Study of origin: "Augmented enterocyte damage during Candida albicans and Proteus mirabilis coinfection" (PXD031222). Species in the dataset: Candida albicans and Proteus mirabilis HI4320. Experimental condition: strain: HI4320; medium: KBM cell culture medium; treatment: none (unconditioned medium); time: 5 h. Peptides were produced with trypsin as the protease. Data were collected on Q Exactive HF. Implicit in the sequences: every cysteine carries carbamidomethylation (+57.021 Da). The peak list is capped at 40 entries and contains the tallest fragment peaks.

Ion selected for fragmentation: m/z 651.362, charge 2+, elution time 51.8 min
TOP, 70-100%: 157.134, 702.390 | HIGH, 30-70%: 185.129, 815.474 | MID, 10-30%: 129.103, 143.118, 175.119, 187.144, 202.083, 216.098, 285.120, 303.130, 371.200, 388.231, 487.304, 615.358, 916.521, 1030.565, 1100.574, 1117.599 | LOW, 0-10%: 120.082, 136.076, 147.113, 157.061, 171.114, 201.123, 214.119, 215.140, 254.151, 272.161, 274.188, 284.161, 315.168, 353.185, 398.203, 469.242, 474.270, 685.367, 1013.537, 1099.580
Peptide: ALSNTLSQVNVR 0.99
Modified residues: none
Chemical formula: C54H96N18O19
Explained intensity: 89%
From protein: Bifunctional protein HldE (hldE, B4EW46)
Position in protein: 81-92
Organism: Proteus mirabilis
Residues the ladder does not order: A1-L2
Explained peaks:
- 157.134: a2
- 175.119: y1
- 185.129: b2
- 187.144: internal-TL-CO
- 201.123: internal-LS
- 202.083: internal-SN
- 214.119: internal-VN
- 215.140: internal-TL
- 216.098: internal-NT
- 254.151: b3-H2O
- 272.161: b3
- 274.188: y2
- 285.120: internal-SNT-H2O
- 303.130: internal-SNT
- 315.168: internal-LSN
- 371.200: y3-NH3
- 388.231: y3
- 469.242: b5-H2O
- 487.304: y4
- 615.358: y5
- 685.367: y6-NH3
- 702.390: y6
- 815.474: y7
- 916.521: y8
- 1013.537: y9-NH3
- 1030.565: y9
- 1099.580: y10-H2O
- 1100.574: y10-NH3
- 1117.599: y10